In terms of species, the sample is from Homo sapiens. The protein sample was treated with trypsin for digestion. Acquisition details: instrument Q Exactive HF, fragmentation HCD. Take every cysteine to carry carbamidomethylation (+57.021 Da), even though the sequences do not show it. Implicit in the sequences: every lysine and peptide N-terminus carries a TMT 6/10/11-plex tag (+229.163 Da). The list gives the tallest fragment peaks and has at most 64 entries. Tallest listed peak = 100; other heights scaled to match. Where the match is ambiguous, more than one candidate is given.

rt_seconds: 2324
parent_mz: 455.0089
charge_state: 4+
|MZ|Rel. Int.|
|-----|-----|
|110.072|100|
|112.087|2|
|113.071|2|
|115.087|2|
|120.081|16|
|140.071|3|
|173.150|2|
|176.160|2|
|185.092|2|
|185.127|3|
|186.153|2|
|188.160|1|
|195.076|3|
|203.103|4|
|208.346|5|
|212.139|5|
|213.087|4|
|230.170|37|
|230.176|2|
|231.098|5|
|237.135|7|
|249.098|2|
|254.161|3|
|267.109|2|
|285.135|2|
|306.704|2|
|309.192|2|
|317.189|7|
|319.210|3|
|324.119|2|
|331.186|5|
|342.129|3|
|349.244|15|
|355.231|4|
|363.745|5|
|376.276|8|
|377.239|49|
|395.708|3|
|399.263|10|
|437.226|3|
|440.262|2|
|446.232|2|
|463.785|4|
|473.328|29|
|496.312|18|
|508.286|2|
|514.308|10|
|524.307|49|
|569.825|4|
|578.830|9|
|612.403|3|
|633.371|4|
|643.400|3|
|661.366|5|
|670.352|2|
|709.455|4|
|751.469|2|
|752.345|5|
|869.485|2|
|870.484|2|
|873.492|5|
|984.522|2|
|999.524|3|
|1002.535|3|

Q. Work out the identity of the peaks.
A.
y1+ +K: 376.28
y2+ +P: 473.33
y4++ +PR: 363.75
y5++ +A: 399.26
y6++ +E: 463.79
y7++ +T: 514.31
y8++ +E: 578.83
b1+ +F: 377.24
b2+ +F: 524.31
b3+ +H: 661.37
b3++: 331.19
b4++ +E: 395.71
b5++ +T: 446.23
y3-NH3+: 612.40
y3-NH3++: 306.70
y4-NH3+: 709.46
y4-NH3++: 355.23
y8-H2O++: 569.83
b5-H2O++: 437.23
a1+: 349.24
a2+: 496.31
a3+: 633.37
int(ET-CO): 203.10
int(ET-H2O): 213.09
int(ET): 231.10
int(HE-H2O): 249.10
int(PR): 254.16
int(HE): 267.11
int(FH): 285.14
Imm-H: 110.07
Imm-R-NH3: 112.09
Imm-F: 120.08
intact tag: 230.17

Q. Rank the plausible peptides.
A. {"FFHETEAPRPK": 0.99}

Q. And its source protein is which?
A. NADH dehydrogenase [ubiquinone] 1 alpha subcomplex subunit 6 (NDUFA6, P56556), residues 106 to 116.

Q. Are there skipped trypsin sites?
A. None.